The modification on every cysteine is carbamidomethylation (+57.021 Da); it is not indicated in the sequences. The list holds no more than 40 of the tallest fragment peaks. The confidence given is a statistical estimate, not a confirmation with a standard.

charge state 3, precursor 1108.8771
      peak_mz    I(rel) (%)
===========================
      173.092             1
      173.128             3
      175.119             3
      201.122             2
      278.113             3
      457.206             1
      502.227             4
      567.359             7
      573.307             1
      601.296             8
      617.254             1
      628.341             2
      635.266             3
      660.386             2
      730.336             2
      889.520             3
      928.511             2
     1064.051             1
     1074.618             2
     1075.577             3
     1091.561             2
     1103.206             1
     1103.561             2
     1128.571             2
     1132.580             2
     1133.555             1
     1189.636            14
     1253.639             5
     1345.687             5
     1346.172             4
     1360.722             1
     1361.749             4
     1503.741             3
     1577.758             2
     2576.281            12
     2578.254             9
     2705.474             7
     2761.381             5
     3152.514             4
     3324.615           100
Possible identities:
1. TAFDEAIAELDTLSEESYKDSTLIMQLLR + a sodium ion in place of a proton (+21.982 Da) (site open)	uncertain, 40%
2. something unlisted	uncertain, 60%
Neutral mass: 3323.609 Da
Explained peaks:
* 175.119 = y1
* 660.386 = y5
* 1074.618 = y9
* 1064.051 = y18 2+
* 1132.580 = y19 2+
* 1253.639 = y21 2+
* 1345.687 = y23 2+
* 2761.381 = y24
* 3152.514 = y27
* 173.092 = b2
* 635.266 = b6
* 617.254 = b6-H2O
* 730.336 = b7-H2O
* 1103.206 = precursor-NH3 3+
* 3324.615 = precursor

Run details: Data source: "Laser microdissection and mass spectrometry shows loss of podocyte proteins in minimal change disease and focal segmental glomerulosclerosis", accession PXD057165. The analysed material came from Homo sapiens. Sample details: material: kidney glomeruli (laser-microdissected, FFPE biopsy); clinical group: membranous nephropathy. Protein digestion was performed with trypsin. Acquired on Q Exactive.